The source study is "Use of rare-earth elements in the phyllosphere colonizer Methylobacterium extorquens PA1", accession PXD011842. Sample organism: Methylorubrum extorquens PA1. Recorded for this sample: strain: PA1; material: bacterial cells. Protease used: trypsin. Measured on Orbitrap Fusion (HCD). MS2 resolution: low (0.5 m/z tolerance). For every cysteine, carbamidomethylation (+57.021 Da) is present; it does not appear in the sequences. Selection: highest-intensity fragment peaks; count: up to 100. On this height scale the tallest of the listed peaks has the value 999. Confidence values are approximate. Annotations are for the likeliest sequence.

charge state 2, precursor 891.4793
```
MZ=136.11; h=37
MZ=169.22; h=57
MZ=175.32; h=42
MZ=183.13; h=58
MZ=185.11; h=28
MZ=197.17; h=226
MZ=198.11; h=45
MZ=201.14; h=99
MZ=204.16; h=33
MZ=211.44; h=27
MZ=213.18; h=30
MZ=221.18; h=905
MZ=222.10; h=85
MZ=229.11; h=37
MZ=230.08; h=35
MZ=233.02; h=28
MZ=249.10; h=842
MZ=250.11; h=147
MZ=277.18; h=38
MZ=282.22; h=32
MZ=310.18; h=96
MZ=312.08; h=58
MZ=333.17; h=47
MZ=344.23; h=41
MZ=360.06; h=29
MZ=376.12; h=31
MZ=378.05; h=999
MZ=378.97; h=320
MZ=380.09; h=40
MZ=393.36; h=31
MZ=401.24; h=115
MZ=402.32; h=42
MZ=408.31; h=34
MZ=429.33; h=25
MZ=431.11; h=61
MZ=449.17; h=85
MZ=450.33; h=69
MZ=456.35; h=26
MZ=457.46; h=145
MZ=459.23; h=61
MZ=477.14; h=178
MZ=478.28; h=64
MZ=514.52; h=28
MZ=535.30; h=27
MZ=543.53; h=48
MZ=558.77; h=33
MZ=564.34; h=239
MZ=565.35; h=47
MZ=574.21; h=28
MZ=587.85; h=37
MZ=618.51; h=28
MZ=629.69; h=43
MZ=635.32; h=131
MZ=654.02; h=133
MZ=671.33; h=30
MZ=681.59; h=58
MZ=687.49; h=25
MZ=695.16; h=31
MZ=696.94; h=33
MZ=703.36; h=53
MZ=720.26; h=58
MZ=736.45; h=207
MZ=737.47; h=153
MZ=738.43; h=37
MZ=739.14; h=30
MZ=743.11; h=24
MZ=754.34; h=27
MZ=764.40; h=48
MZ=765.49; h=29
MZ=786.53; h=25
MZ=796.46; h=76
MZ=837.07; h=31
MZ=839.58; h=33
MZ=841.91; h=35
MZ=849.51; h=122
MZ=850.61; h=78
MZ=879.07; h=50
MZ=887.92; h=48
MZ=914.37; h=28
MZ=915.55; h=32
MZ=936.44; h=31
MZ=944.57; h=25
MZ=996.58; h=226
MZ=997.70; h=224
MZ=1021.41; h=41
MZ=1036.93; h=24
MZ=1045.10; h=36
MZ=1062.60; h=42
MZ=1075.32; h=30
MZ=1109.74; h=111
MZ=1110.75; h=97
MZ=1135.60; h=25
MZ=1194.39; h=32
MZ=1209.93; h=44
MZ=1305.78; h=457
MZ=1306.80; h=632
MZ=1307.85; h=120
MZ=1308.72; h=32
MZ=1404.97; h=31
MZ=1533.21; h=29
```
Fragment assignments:
y(3) 401.24
y(4) 564.34
y(5) 635.32
y(6) 736.45
y(7) 849.51
y(8) 996.58
y(9) 1109.74
y(11) 1305.78
y(12) 1404.97
b(2) 249.10
b(3) 378.05
b(4) 477.14
b(7) 786.53
b(4)-H2O 459.23
b(8)-H2O 915.55
a(2) 221.18
a(4) 449.17
immonium Y 136.11
b(3) M+1 378.97
y(3) M+1 402.32
b(4) M+1 478.28
y(4) M+1 565.35
y(7) M+1 850.61
y(9) M+1 1110.75
ID: TFEVPVIFITAYPER
P(correct): 0.99
Next best: none
Theoretical neutral mass: 1780.9400 Da; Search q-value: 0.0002; Protein: Regulatory protein PhyR (phyR, A0A1S1P885); Observed mass: 1780.944 Da; Order not fixed by the main ion series: T1-F2, P5-V6, P13-R15